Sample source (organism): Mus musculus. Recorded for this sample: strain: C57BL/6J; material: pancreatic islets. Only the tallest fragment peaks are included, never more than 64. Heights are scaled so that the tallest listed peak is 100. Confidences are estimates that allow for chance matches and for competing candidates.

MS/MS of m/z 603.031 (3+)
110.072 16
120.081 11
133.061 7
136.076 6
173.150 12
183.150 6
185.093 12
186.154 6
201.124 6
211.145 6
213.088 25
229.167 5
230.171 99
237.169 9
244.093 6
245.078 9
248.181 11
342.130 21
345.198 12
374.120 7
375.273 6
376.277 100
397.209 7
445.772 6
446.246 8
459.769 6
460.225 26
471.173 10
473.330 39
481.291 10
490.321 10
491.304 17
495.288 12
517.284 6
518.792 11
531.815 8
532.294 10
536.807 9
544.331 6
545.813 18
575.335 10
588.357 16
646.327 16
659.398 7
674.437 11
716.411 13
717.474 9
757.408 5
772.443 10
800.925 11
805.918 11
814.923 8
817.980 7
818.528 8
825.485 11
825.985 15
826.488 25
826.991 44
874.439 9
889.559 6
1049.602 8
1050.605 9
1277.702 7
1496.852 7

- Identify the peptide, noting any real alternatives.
  - [TMT6plex]-DN[Deamidated]K[TMT6plex]TATILDK[TMT6plex]: 0.99

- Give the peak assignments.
  230.171 is tag ion, 345.198 is b1, 376.277 is y1, 459.769 is b4++, 460.225 is b2, 491.304 is y2, 495.288 is b5++, 536.807 is b6-H2O++, 545.813 is b6++, 674.437 is y8++, 716.411 is b9++, 717.474 is y4, 818.528 is y5, 889.559 is y6

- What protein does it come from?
  CD63 antigen (Cd63, P41731), residues 129 to 138.

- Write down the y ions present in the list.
  y1, y2, y4, y5, y6 and y8.

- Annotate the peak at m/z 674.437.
  Ion: y8++. m/z: 674.437. Corresponds to the last 8 residues (KTATILDK), charge 2+.